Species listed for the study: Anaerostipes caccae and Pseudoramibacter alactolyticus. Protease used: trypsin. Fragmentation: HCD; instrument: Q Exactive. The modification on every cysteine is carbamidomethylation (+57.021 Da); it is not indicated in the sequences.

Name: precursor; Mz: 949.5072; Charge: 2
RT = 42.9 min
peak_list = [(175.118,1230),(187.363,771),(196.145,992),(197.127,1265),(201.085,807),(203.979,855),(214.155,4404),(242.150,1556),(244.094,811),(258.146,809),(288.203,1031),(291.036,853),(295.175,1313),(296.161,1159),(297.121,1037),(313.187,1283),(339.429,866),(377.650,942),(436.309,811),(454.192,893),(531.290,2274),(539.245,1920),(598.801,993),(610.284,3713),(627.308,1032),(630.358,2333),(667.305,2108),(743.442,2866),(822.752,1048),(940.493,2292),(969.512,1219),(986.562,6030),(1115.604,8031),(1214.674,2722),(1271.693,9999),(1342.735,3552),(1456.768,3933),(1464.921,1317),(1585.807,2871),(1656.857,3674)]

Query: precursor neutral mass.
Using (m/z − 1.00728) × 2, the mass is 1897.000 Da.

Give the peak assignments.
ion	m/z
y1	175.118
internal-AE	201.085
a2	214.155
b2	242.150
internal-EN	244.094
y2	288.203
b3-H2O	295.175
b3-NH3	296.161
b3	313.187
y4	531.290
b5-NH3	539.245
b6-NH3	610.284
b6	627.308
y5	630.358
b7-NH3	667.305
y6	743.442
parent-H2O++	940.493
y9	986.562
y10	1115.604
y11	1214.674
y12	1271.693
y13	1342.735
y14	1456.768
y15	1585.807
y16	1656.857

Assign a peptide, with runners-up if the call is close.
QIAENAGVEGSVIVNELR
Confidence in the match: 99%

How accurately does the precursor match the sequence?
That is an error of +4.9 ppm, since the calculated m/z is 949.5025.

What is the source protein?
Chaperonin GroEL (groL, E6MF26, Pseudoramibacter alactolyticus), residues 452 to 469.